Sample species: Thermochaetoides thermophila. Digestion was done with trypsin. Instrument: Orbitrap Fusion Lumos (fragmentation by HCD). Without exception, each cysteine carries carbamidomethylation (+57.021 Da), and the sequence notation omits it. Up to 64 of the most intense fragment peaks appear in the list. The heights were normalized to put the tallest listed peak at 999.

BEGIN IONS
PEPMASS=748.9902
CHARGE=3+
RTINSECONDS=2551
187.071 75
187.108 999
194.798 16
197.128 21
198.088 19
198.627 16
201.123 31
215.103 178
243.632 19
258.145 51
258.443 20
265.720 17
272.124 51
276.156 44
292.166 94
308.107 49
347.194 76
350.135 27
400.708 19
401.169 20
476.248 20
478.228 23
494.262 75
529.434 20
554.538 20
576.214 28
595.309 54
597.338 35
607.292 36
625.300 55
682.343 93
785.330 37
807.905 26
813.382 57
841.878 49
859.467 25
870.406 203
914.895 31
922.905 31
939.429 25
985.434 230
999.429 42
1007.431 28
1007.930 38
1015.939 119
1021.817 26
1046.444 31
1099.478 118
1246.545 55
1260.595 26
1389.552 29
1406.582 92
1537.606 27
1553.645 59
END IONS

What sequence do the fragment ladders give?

The uncharged mass of the precursor at m/z 748.9902 (3+) is 2243.949 Da.

y series, read from the C-terminus, beginning at water plus a proton (19.018):
y2 276.156: +257.138 = perhaps E + K, or R + T (order unknown)
y3 347.194: +71.038 = A
y4 494.262: +147.068 = F
y5 595.309: +101.047 = T
y6 682.343: +87.034 = S
y7 813.382: +131.039 = M
y8 870.406: +57.024 = G
y9 985.434: +115.028 = a gap consistent with D
y10 1099.478: +114.044 = N
y11 1246.545: +147.067 = F
y12 1406.582: +160.037 = C(+57.02)
y13 1553.645: +147.063 = F
Delta mass, final y ion to intact peptide (MH+): 691.31 = an unresolved gap

b ladder, read from the N-terminal end, beginning with a proton (1.007):
b2 215.103: +214.096 = perhaps D + V (order unknown)
b3 272.124: +57.021 = G
b4 401.169: +129.045 = E
b 999.429: +598.260 = an unresolved gap

Joining the ladders at b 401.169 and y 1553.645: 291.15 = perhaps K + Y (order unknown)

Putting the steps together: {214.096}GE{291.15}FCFN{115.028}GMSTFA{257.138}. This is not a full sequence.

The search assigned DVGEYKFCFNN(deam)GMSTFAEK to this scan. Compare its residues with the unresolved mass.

- DV: calculated 214.095, observed 214.096
- YK: calculated 291.158, observed 291.15
- N(deam): calculated 115.027, observed 115.028
- EK: calculated 257.138, observed 257.138
Peptide mass: 2243.950 Da (calculated).

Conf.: 98%
Fragment assignments: 187.071 GE internal | 187.108 a_2 | 215.103 b_2 | 258.145 y_2-H2O | 272.124 b_3 | 276.156 y_2 | 292.166 YK internal | 308.107 FC internal | 347.194 y_3 | 350.135 GEY internal | 401.169 b_4 | 476.248 y_4-H2O | 478.228 GEYK internal | 494.262 y_4 | 595.309 y_5 | 682.343 y_6 | 813.382 y_7 | 870.406 y_8 | 922.905 y_15^2 | 985.434 y_9 | 999.429 b_8 | 1007.431 y_17-NH3^2 | 1007.930 y_17-NH3^2 isotope | 1015.939 y_17^2 | 1099.478 y_10 | 1246.545 y_11 | 1389.552 y_12-NH3 | 1406.582 y_12 | 1553.645 y_13